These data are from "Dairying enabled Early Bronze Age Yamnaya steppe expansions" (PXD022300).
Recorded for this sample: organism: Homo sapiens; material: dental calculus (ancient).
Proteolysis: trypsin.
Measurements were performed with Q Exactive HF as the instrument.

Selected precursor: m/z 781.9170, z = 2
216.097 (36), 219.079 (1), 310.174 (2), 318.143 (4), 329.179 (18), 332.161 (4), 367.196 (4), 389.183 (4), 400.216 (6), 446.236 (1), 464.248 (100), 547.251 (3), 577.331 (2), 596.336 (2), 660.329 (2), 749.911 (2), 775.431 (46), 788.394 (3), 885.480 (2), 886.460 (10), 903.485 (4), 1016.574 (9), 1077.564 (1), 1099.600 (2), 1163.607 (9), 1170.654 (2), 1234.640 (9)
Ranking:
- TNLAM[Oxidation]LQPTIPGYK, probability 99%
Mods: oxidation on M5
Molecular formula: C70H115N17O21S
Calculated monoisotopic mass: 1561.8174 Da
Precursor mass error: +1.3 ppm
Explained intensity: 98%
Cleavages seen: 10 of 13
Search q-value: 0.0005
Measured neutral mass: 1561.819 Da
Order taken from the database: T1-N2, P8-T9, Y13-K14
Fragment annotation: b2+ at 216.097, int. AM[Oxidation] at 219.079, y2+ at 310.174, int. PGY at 318.143, b3+ at 329.179, int. LAM[Oxidation] at 332.161, y3+ at 367.196, int. M[Oxidation]LQ at 389.183, b4+ at 400.216, y4-H2O+ at 446.236, y4+ at 464.248, b5+ at 547.251, y5+ at 577.331, b6-CH4SO+ at 596.336, b6+ at 660.329, precursor-CH4SO++ at 749.911, y7+ at 775.431, b7+ at 788.394, y8-H2O+ at 885.480, y8-NH3+ at 886.460, y8+ at 903.485, y9+ at 1016.574, y10+ at 1163.607, y11+ at 1234.640